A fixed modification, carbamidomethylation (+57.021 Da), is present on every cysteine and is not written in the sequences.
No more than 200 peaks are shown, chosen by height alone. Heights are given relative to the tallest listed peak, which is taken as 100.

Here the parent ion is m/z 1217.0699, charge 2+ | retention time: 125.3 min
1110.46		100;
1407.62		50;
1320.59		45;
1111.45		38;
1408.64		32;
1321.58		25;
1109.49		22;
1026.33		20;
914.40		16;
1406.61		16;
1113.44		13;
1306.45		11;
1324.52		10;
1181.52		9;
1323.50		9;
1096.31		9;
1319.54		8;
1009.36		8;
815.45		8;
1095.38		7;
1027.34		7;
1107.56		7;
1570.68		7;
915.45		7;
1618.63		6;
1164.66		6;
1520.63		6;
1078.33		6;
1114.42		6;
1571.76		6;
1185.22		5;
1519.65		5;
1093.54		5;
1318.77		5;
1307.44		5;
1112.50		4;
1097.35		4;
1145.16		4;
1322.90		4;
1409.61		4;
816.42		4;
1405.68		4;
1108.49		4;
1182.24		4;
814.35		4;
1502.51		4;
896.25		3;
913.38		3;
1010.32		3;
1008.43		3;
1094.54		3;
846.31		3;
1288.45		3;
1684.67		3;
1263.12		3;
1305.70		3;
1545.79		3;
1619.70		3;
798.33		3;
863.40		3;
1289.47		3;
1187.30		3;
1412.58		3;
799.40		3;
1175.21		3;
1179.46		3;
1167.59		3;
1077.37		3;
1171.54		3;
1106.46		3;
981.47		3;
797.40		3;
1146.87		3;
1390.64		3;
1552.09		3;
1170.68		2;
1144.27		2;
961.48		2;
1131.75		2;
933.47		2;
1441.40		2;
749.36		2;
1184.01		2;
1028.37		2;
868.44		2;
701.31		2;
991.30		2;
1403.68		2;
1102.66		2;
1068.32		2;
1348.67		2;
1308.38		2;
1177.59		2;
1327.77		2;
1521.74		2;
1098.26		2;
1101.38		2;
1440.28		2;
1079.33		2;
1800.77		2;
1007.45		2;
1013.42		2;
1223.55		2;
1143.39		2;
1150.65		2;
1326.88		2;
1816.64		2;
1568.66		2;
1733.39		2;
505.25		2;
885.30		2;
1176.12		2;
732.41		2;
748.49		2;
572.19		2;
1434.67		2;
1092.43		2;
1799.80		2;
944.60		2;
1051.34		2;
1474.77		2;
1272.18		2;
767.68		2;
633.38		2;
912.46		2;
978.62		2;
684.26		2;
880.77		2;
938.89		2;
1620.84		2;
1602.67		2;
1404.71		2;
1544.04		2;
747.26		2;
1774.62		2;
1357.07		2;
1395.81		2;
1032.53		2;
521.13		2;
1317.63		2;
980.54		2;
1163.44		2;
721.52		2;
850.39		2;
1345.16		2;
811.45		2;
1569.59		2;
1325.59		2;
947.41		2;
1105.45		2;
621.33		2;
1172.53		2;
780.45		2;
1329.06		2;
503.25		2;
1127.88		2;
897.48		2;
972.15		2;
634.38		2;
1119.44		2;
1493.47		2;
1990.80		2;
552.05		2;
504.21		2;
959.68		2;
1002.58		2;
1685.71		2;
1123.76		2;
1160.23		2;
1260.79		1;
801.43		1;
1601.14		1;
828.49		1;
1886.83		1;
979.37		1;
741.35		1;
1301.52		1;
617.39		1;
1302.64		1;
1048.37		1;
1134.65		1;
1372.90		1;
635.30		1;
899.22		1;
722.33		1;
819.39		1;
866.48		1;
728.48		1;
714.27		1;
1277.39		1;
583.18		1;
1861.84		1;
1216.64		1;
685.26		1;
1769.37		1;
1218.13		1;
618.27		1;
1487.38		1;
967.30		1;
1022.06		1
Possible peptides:
1) DIFEEDNYSPIPVVNEEEYK[+4.0251] (prob. 90%)
Modifications: a SILAC label on K20
Molecular formula: C109H153[2H]4N23O40
Calculated monoisotopic mass: 2432.1209 Da
Precursor mass error: +1.8 ppm
Share of listed intensity explained: 54%
Cleavages seen: 10 of 19
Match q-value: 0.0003
Taxon: Homo sapiens
Stretches of unproven order: D1-D6, E16-K20
Annotation: 701.31 (y5); 749.36 (b6); 798.33 (y6-NH3); 846.31 (b7-NH3); 863.40 (b7); 914.40 (y7); 915.45 (y7 M+1); 1009.36 (b8-NH3); 1010.32 (b8-NH3 M+1); 1013.42 (y8); 1026.33 (b8); 1027.34 (b8 M+1); 1093.54 (y9-NH3); 1094.54 (y9-NH3 M+1); 1095.38 (b9-H2O); 1096.31 (b9-NH3); 1097.35 (b9-NH3 M+1); 1110.46 (y9); 1111.45 (y9 M+1); 1113.44 (b9); 1114.42 (b9 M+1); 1223.55 (y10); 1306.45 (b11-NH3); 1307.44 (b11-NH3 M+1); 1320.59 (y11); 1321.58 (y11 M+1); 1323.50 (b11); 1390.64 (y12-NH3); 1407.62 (y12); 1408.64 (y12 M+1); 1502.51 (b13-NH3); 1519.65 (b13); 1570.68 (y13); 1571.76 (y13 M+1); 1618.63 (b14); 1619.70 (b14 M+1); 1684.67 (y14); 1685.71 (y14 M+1)

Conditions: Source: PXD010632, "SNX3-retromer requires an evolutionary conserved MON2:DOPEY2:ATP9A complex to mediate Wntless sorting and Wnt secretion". The sample was prepared from Homo sapiens. Sample details: strain: RPE-1; material: cell lysate; extract: GFP nanotrap immunoprecipitation; silac channels: GFP (light), GFP-SNX3 (medium), GFP-SNX12 (heavy). Digestion was done with trypsin. Spectra were acquired by CID fragmentation; the instrument was LTQ Orbitrap Velos. The fragment scans are low resolution (about ±0.5 m/z).